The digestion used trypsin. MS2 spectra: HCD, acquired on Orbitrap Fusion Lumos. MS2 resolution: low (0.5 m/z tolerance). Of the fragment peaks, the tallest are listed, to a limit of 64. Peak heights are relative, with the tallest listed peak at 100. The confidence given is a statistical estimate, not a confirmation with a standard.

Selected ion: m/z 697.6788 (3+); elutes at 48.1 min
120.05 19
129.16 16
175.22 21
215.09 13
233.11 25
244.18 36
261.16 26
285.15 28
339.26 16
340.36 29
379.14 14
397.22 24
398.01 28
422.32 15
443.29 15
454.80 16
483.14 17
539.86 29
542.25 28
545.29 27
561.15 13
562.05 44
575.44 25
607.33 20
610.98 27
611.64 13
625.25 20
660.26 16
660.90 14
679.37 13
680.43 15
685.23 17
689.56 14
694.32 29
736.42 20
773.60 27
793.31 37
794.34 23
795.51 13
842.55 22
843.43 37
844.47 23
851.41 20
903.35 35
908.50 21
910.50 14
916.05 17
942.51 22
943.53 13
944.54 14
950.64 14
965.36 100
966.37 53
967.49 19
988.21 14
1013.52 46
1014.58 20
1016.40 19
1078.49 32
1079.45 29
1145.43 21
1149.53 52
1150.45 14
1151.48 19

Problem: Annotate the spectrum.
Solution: 175.22: y1 +R, 379.14: y3 +TC, 542.25: y4 +Y, 679.37: y5 +H, 340.36: y5(2+), 736.42: y6 +G, 793.31: y7 +G, 397.22: y7(2+), 908.50: y8 +D, 454.80: y8(2+), 965.36: y9 +G, 483.14: y9(2+), 1078.49: y10 +L, 539.86: y10(2+), 1149.53: y11 +A, 575.44: y11(2+), 625.25: y12(2+) +V, 842.55: y16(2+), 562.05: y16(3+), 916.05: y17(2+) +F, 261.16: b2 +IF, 545.29: b4 +FH, 843.43: b7 +LNA, 422.32: b7(2+), 942.51: b8 +V, 1013.52: b9 +A, 233.11: a2, 660.26: y13(2+) or y18(3+), 120.05: immonium F, 794.34: y7 isotope, 844.47: b7 isotope, 943.53: b8 isotope, 966.37: y9 isotope, 1014.58: b9 isotope, 1150.45: y11 isotope

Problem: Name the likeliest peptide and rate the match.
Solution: IFFHLNAVALGDGGHYTCR
Chance of being right: 99%

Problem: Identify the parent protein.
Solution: Alpha-1B-glycoprotein (A1BG, P04217), residues 262 to 280.